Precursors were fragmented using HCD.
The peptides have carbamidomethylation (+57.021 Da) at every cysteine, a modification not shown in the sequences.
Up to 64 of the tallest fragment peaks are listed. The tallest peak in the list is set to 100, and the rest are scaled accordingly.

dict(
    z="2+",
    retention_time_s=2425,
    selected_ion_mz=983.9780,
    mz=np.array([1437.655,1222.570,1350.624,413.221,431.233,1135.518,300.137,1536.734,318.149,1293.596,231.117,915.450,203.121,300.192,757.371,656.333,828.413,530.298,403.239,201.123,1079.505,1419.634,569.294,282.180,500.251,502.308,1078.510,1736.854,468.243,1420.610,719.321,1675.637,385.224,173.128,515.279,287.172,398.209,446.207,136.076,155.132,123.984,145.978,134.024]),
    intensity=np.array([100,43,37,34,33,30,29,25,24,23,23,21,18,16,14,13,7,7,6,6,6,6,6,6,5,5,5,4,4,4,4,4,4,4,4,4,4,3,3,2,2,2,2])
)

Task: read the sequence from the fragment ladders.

For the precursor at m/z 983.9780 in charge state 2+, the neutral mass is 1965.941 Da.

y ions read from the C-terminal end; the starting point is water plus a proton (19.018):
y(n) 468.243: +449.225 = a gap of unknown composition
y(n) 569.294: +101.051 = T
y(n) 656.333: +87.039 = S
y(n) 757.371: +101.038 = T
y(n) 828.413: +71.042 = A
y(n) 915.450: +87.037 = S
y(n) 1078.510: +163.060 = Y
y(n) 1135.518: +57.008 = G
y(n) 1293.596: +158.078 = a mass that would fit A + S, or G + T
y(n) 1350.624: +57.028 = G
y(n) 1437.655: +87.031 = S
y(n) 1536.734: +99.079 = V
y(n) 1736.854: +200.120 = a mass that would fit L/I + S, or T + V
Gap from the last y ion to MH+: 230.09 = a mass that would fit E + T, or M + V

The b series is read from the N-terminus and starts from a proton (1.007):
b2 231.117: +230.110 = a mass that would fit E + T, or M + V
b3 318.149: +87.032 = S
b4 431.233: +113.084 = L/I
b5 530.298: +99.065 = V

Putting the steps together: [230.110 Da]SLVSG[158.078 Da]GYSATST[449.225 Da]. This is not a full sequence. L stands for leucine or isoleucine, which have the same mass.

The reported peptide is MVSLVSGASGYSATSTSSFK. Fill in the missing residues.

- MV: calculated 230.109, observed 230.110
- AS: calculated 158.069, observed 158.078
- SSFK: calculated 449.227, observed 449.225
Whole peptide: calculated 1965.935 Da, measured 1965.941.

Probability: 0.99
What each peak is: 1437.655 y15, 1222.570 y12, 1350.624 y14, 413.221 b4-H2O, 431.233 b4, 1135.518 y11, 300.137 b3-H2O, 1536.734 y16, 318.149 b3, 1293.596 y13, 231.117 b2, 915.450 y9, 203.121 a2, 300.192 int. VSL, 757.371 y7, 656.333 y6, 828.413 y8, 530.298 b5, 403.239 a4, 201.123 int. SL, 1079.505 y10 isotope, 1419.634 y15-H2O, 569.294 y5, 282.180 int. VSL-H2O, 502.308 a5, 1078.510 y10, 1736.854 y18, 468.243 y4, 1420.610 y15-NH3, 719.321 y15^2, 173.128 int. SL-CO, 136.076 Y immonium